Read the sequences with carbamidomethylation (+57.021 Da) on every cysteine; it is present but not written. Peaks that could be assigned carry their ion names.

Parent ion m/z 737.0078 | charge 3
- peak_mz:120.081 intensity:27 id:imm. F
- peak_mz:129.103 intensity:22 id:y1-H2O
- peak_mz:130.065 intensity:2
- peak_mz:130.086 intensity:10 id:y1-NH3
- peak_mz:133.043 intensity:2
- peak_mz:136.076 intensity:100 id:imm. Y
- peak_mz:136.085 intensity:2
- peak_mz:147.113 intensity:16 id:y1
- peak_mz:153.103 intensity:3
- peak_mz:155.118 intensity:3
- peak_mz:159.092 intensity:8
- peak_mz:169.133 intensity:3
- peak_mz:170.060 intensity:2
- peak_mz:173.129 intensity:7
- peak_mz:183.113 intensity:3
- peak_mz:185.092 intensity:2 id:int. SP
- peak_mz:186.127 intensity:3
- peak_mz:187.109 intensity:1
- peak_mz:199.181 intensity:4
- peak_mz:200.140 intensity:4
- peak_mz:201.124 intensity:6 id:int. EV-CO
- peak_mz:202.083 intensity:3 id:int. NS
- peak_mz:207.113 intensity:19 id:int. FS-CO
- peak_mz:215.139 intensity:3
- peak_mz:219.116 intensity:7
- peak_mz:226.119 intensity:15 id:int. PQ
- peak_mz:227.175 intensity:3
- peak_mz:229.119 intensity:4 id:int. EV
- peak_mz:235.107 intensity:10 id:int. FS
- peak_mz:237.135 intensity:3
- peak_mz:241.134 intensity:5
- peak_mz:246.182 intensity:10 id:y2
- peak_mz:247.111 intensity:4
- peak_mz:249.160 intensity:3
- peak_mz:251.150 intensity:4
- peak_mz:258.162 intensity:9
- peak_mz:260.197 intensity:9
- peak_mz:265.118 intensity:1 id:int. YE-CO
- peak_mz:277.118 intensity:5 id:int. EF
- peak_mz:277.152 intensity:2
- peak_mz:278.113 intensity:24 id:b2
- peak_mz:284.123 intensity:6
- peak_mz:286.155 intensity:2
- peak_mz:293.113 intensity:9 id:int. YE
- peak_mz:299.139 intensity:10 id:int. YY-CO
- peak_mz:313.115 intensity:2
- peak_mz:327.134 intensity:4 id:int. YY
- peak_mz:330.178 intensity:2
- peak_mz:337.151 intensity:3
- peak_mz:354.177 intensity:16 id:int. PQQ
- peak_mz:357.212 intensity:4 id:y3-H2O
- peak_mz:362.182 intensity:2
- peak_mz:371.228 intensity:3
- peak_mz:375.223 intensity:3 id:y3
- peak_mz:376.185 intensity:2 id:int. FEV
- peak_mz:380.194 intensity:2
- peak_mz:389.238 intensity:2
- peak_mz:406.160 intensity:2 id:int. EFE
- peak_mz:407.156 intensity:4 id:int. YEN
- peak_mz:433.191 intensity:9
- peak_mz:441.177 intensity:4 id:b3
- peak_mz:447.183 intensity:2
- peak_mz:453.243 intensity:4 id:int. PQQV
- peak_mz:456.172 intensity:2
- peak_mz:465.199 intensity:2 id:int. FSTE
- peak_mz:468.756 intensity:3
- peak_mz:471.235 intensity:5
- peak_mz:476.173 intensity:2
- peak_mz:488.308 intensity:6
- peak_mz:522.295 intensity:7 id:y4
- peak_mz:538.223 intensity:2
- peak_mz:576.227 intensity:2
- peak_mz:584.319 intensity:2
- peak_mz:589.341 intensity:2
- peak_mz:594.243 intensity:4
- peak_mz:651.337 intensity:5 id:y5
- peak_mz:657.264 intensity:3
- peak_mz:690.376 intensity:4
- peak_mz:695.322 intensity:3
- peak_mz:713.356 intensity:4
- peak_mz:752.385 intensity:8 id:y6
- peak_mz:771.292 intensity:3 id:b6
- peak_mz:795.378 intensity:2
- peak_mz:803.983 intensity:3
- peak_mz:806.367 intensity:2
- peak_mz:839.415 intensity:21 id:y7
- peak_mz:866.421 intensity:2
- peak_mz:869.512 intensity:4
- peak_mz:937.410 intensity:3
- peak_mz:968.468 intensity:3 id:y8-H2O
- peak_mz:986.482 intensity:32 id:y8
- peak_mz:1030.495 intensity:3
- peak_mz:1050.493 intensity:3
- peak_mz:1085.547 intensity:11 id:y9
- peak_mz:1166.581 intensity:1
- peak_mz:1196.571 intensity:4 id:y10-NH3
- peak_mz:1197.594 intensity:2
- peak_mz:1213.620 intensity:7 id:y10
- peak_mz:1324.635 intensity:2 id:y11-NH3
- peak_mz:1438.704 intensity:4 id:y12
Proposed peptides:
1. (carb)-AYYENSPQQVFSTEFEVK 0.85
2. none of these 0.15
Mods: carbamylation on the N-terminus
Formula: C100H141N23O34
Intensity explained: 69%
Bond coverage: 13 of 17
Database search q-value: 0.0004
Protein's organism: Homo sapiens
Order taken from the database: A1-Y2, E4-S6, P7-Q8

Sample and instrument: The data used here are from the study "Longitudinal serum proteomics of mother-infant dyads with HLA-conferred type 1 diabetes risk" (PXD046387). In terms of species, the sample is from Homo sapiens. Serum proteomes were profiled longitudinally in mother-infant dyads with HLA-conferred type 1 diabetes susceptibility, where infants were weaned to extensively hydrolyzed or regular infant formula. Maternal samples were taken in pregnancy, at delivery and postpartum, and infant samples from cord blood onward, to study feeding effects, dyad correlations and perinatal and age-related changes. Sample details: material: serum; clinical group: HLA-conferred type 1 diabetes risk. Protein cleavage by trypsin. Acquisition: HCD on Q Exactive HF.